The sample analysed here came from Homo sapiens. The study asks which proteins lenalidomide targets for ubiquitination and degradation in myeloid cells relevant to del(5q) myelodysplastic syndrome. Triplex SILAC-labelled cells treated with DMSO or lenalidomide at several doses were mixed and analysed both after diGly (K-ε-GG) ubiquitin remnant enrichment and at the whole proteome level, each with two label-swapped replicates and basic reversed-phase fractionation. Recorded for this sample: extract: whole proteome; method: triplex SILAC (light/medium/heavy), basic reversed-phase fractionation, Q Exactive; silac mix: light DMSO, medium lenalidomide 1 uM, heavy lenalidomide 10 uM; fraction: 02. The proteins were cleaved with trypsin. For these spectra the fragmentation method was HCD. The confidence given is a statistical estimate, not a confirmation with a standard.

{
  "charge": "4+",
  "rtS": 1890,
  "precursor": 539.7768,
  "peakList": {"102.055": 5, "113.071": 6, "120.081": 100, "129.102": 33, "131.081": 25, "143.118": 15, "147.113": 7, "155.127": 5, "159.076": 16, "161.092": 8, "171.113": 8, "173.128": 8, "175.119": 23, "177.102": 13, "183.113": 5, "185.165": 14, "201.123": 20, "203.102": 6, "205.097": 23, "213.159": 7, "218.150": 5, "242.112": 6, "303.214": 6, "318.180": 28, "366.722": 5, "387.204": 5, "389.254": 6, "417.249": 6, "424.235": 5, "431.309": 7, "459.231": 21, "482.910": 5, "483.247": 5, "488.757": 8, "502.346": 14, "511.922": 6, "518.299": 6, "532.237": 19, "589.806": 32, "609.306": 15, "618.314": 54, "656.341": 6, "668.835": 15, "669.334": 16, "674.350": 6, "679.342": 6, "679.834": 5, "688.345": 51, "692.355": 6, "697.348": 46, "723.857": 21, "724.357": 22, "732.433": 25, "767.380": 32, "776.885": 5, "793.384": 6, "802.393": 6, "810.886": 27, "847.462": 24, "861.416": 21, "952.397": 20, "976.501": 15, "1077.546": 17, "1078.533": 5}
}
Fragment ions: 120.081 (imm F), 618.314 (y11++), 688.345 (y13-H2O++), 697.348 (y13++), 589.806 (y10++), 767.380 (y15-H2O++), 318.180 (b3), 810.886 (y16-H2O++), 131.081 (internal SA-CO), 732.433 (y6), 847.462 (y7), 175.119 (y1), 205.097 (b2), 724.357 (y14-NH3++), 723.857 (y14-H2O++), 861.416 (y17-H2O++), 201.123 (internal VT), 1077.546 (y9), 669.334 (y12++ isotope), 159.076 (internal SA), 609.306 (y11-H2O++), 143.118 (internal GI-CO), 976.501 (y8), 668.835 (y12++), 502.346 (y4), 185.165 (internal IV-CO), 177.102 (a2), 173.128 (internal VT-CO), 171.113 (internal GI), 488.757 (y8++), 213.159 (internal IV), 431.309 (y3), 203.102 (internal TT), 389.254 (a4), 692.355 (b7), 303.214 (y2), 674.350 (b7-H2O), 518.299 (b5), 417.249 (b4), 424.235 (y7++), 366.722 (y6++), 183.113 (internal VT-H2O), 102.055 (imm E)
Best match: FGIVTSSAGTGTTEDTEAKKR (confidence 0.99)
PTMs: none
Calculated mass: 2155.0757 Da
Mass error: +1.1 ppm
Species: Homo sapiens
Precursor neutral mass: 2155.078 Da
Order taken from the database: F1-G2, T16-E17